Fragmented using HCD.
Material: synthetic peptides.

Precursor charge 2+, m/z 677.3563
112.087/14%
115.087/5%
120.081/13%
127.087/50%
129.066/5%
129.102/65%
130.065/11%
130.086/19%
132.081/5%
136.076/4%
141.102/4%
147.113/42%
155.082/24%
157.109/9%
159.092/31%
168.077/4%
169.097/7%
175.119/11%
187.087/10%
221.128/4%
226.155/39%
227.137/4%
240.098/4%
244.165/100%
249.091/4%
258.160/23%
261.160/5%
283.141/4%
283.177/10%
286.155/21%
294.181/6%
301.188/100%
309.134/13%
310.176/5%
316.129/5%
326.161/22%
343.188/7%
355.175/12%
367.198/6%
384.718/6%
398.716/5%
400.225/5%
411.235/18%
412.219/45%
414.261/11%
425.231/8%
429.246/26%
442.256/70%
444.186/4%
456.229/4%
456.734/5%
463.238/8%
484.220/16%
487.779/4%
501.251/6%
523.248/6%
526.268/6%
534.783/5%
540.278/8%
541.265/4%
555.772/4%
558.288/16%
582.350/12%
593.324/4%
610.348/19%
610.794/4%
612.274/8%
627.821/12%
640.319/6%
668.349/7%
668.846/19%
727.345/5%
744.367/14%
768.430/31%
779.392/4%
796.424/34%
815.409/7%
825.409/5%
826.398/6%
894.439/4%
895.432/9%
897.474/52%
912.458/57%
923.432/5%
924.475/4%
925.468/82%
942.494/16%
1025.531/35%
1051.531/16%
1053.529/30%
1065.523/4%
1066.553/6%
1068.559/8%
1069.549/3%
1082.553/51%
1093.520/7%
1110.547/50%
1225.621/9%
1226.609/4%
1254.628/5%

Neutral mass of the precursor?
1352.698 Da, obtained as 2 × (m/z − 1.00728).

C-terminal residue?
Lysine, K.

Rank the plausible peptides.
VWRPAWEQGPK
Estimated probability: 0.99
Other possibilities: none

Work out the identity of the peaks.
imm(R-NH3) = 112.087; int GP-CO = 127.087; y1-H2O = 129.102; y1-NH3 = 130.086; int PA-CO = 141.102; y1 = 147.113; int GP = 155.082; imm(W) = 159.092; int PA = 169.097; y2-H2O = 226.155; y2-NH3 = 227.137; y2 = 244.165; a2 = 258.160; int QGP = 283.141; y3-H2O = 283.177; b2 = 286.155; y3 = 301.188; int WE = 316.129; int WR = 343.188; int PAW = 355.175; b6++ = 398.716; y4-H2O = 411.235; y4-NH3 = 412.219; a3 = 414.261; b3-NH3 = 425.231; y4 = 429.246; b3 = 442.256; int WEQ = 444.186; y8++ = 456.734; b7++ = 463.238; int PAWE = 484.220; y9-NH3++ = 526.268; y9++ = 534.783; y5-H2O = 540.278; y5-NH3 = 541.265; b9++ = 555.772; y5 = 558.288; a5 = 582.350; b5-NH3 = 593.324; b5 = 610.348; int PAWEQ = 612.274; y10++ = 627.821; precursor-H2O++ = 668.349; precursor-NH3++ = 668.846; y6-NH3 = 727.345; y6 = 744.367; a6 = 768.430; b6-NH3 = 779.392; b6 = 796.424; y7 = 815.409; y8-H2O = 894.439; y8-NH3 = 895.432; a7 = 897.474; y8 = 912.458; b7 = 925.468; a8 = 1025.531; y9-NH3 = 1051.531; b8 = 1053.529; y9 = 1068.559; a9 = 1082.553; b9-NH3 = 1093.520; b9 = 1110.547; y10 = 1254.628

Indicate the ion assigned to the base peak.
The ion y3 gives the peak at m/z 301.188; it corresponds to the last 3 residues (GPK), charge 1+.

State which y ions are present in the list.
y1, y2, y3, y4, y5, y6, y7, y8, y9 and y10.